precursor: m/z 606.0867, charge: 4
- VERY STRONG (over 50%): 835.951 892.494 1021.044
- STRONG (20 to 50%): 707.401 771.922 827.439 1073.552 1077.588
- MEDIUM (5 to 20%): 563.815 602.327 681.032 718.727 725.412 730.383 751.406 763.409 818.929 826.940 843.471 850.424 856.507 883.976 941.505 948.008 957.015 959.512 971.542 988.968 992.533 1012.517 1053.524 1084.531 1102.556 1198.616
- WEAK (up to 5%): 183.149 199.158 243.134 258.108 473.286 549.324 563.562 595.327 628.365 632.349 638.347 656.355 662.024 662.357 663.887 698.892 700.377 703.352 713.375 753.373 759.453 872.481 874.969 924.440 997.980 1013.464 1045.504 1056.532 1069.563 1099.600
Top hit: VAPLGAELQESARQKLQELQGR (confidence 99%)
Chemical formula: C103H177N33O34 | Calculated monoisotopic mass: 2420.3136 Da | Explained intensity: 69% | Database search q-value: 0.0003 | Protein: Apolipoprotein A-I (Apoa1, Q00623) | Residues: 142-163 | Observed mass: 2420.318 Da | Order not fixed by the main ion series: V1-A2, R13-K15, L19-R22
Annotated peaks:
y4 473.286
y5 602.327
y6 730.383
y7 843.471
y10²⁺ 628.365
y11²⁺ 663.887
y12²⁺ 707.401
y13²⁺ 771.922
y14²⁺ 835.951
y15²⁺ 892.494
y15³⁺ 595.327
y16²⁺ 957.015
y17²⁺ 992.533
y17³⁺ 662.024
y18²⁺ 1021.044
y18³⁺ 681.032
y19²⁺ 1077.588
y19³⁺ 718.727
y20⁴⁺ 563.562
b7 638.347
y12-NH3²⁺ 698.892
y13-NH3²⁺ 763.409
y14-H2O²⁺ 826.940
y14-NH3²⁺ 827.439
y15-NH3²⁺ 883.976
y16-H2O²⁺ 948.008
EL internal 243.134
QE internal 258.108
y20⁴⁺ isotope 563.815
y17³⁺ isotope 662.357

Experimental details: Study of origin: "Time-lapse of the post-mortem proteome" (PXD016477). This sample is of Mus musculus origin. The sample: strain: CBB6F1; material: mandible (dentary); genotype: wild type; treatment: post-mortem at 21 °C; time: 24 h post-mortem. The protein sample was treated with trypsin for digestion. Acquisition was done on Q Exactive.